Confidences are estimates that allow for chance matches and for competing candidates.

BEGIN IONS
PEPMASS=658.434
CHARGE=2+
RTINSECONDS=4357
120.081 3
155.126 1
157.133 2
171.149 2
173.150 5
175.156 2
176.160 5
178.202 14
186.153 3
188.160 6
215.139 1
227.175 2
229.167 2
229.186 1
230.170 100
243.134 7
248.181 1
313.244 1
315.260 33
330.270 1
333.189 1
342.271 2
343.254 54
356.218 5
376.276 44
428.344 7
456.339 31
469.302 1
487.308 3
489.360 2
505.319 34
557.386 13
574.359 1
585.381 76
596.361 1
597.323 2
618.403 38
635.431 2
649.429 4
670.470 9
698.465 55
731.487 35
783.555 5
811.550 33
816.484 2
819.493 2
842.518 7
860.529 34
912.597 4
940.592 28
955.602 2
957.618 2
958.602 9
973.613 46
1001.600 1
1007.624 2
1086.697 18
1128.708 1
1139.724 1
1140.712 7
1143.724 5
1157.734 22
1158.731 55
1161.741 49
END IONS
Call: [TMT6plex]-LIELLEK[TMT6plex], 0.70; alternatively [TMT6plex]-LLELLEK[TMT6plex], 0.10; alternatively [TMT6plex]-IIEIIEK[TMT6plex], 0.10; alternatively [TMT6plex]-ILELIEK[TMT6plex], 0.10
Neutral mass: 1314.853 Da
Ion assignments (first sequence): y1 (376.276), y2 (505.319), y3 (618.403), y4 (731.487), y5 (860.529), y6 (973.613), y6 2+ (487.308), b1 (343.254), b2 (456.339), b3 (585.381), b4 (698.465), b5 (811.550), b6 (940.592), y5-H2O (842.518), y6-H2O (955.602), a1 (315.260), a2 (428.344), a3 (557.386), a4 (670.470), a5 (783.555), a6 (912.597), prec-H2O 2+ (649.429), internal IE-CO (215.139), internal LL (227.175), internal IE (243.134), internal IEL (356.218), internal IELL (469.302), tag ion (230.170)

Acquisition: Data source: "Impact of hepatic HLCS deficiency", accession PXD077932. Organism: Mus musculus. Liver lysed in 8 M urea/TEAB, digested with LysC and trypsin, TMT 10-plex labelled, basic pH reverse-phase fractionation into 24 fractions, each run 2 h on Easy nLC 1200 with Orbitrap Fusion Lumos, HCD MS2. The sample: run type: fraction series; material: liver; genotype: Hlcs floxed; time: 24 h fasted; tmt mix: eGFP-injected control and iCre-injected Hlcs liver knockout; fraction: 12. The proteins were cleaved with trypsin. Instrument and fragmentation method: Orbitrap Fusion Lumos, HCD.